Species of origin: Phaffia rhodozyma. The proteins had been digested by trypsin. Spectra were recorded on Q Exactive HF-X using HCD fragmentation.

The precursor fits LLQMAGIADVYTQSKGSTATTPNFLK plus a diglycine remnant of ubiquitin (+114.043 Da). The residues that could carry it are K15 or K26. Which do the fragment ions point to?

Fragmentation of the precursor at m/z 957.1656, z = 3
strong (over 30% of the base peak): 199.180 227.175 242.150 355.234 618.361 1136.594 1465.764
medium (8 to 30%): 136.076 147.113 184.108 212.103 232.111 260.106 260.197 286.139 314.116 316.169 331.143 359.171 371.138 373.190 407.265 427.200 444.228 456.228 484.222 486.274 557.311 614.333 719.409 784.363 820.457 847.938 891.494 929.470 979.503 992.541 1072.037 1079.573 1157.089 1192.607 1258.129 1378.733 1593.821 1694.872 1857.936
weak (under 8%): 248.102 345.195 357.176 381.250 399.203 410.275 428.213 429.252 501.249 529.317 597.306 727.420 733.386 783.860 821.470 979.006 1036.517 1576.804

K15 accounts for y(5) at 618.361, y(6) at 719.409 and y(11) at 1136.594, which K26 cannot do. Site assignment: K15 (LLQMAGIADVYTQSK[GG]GSTATTPNFLK).

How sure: 0.99
Matched peaks:
147.113,y(1)
260.197,y(2)
407.265,y(3)
618.361,y(5)
719.409,y(6)
820.457,y(7)
891.494,y(8)
992.541,y(9)
1079.573,y(10)
1136.594,y(11)
1378.733,y(12)
1465.764,y(13)
733.386,y(13)^2
1593.821,y(14)
1694.872,y(15)
847.938,y(15)^2
1857.936,y(16)
929.470,y(16)^2
979.006,y(17)^2
1036.517,y(18)^2
1072.037,y(19)^2
1157.089,y(21)^2
1192.607,y(22)^2
1258.129,y(23)^2
227.175,b(2)
355.234,b(3)
486.274,b(4)
557.311,b(5)
614.333,b(6)
727.420,b(7)
1576.804,y(14)-NH3
597.306,b(6)-NH3
199.180,a(2)
529.317,a(5)
184.108,int(PN-CO)
212.103,int(PN)
232.111,int(QM-CO)
242.150,int(LQ)
260.106,int(QM)
286.139,int(ADV)
331.143,int(QMA)
357.176,int(GIAD)
359.171,int(PNF)
373.190,int(LQM)
444.228,int(LQMA)
136.076,imm Y
979.503,y(17)^2 isotope